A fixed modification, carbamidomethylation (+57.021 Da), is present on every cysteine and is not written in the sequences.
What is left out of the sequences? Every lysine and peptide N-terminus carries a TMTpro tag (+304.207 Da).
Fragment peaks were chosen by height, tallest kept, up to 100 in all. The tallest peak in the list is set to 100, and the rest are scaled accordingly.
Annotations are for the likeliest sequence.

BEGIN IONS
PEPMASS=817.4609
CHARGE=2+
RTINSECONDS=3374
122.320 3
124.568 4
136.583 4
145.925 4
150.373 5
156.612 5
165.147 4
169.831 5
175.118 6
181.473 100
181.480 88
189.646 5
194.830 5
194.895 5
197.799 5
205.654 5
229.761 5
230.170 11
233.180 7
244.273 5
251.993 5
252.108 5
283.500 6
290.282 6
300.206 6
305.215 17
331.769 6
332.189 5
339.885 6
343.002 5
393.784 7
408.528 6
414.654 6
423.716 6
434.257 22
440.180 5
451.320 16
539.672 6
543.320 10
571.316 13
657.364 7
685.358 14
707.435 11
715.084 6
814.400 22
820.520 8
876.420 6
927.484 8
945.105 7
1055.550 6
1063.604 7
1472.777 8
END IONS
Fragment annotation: y1 = 451.320, y3 = 707.435, y4 = 820.520, y6 = 1063.604, b1 = 434.257, b2 = 571.316, b3 = 685.358, b4 = 814.400, b5 = 927.484, b6 = 1055.550, a2 = 543.320, a3 = 657.364, cleaved tag = 305.215
Match: EHNELQQK - confident
PTMs: only the fixed ones
Formula: C58[13C]14H118N16[15N]4O22
Calculated monoisotopic mass: 1632.9081 Da
Error: -0.5 ppm
Bonds covered: 7 of 7
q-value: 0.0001
Measured neutral mass: 1632.907 Da
Residues whose order the peaks leave open: none

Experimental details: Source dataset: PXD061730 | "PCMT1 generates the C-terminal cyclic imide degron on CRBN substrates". The study covers Homo sapiens and Mus musculus. The study tests whether the enzyme PCMT1 forms the C-terminal cyclic imide degron recognised by cereblon (CRBN), and how PCMT1 and CRBN regulate substrates such as GLUL and PPA1. The deposited runs are high-pH fractions of one TMT-multiplexed proteome of hippocampus from wild-type and Crbn knockout mice, with 4 mice per genotype. Sample details: run type: fraction series; material: hippocampus; tmt channels: wild type and Crbn knockout mice (4 each); fraction: 14. Enzyme: trypsin. The spectra come from Orbitrap Eclipse, and fragmentation was by HCD.